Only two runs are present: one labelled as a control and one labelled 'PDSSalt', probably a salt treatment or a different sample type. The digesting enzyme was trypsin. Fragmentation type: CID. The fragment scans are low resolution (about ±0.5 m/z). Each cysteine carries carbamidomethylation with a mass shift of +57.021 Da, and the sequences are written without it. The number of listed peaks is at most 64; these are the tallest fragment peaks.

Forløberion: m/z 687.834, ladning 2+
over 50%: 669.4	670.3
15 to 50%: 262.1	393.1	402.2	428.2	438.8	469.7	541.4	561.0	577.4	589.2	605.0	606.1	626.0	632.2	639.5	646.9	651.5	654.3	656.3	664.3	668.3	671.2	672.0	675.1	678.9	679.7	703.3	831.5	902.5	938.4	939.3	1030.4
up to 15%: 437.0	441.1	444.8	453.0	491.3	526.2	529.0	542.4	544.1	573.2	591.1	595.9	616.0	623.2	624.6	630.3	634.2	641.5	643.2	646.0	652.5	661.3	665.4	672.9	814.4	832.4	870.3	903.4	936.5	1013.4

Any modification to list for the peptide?
Nope.

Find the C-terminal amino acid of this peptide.
The residue is lysine (K).

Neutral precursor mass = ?
That works out to 1373.653 Da: (m/z − 1.00728) × 2.

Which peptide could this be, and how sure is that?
{"ASDAQAQAAQASAGK": "99%"}

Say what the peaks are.
y7+ (632.2), y8+ (703.3), y9+ (831.5), y10+ (902.5), y11+ (1030.4), parent-H2O++ (678.9), y6+ (561.0), b6+ (544.1), b9+ (814.4), y10+ isotope (903.4), b11+ or y11-NH3+ (1013.4), y9+ isotope (832.4), b6-H2O+ (526.2)

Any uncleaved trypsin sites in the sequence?
No, none.

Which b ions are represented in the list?
b6 and b9.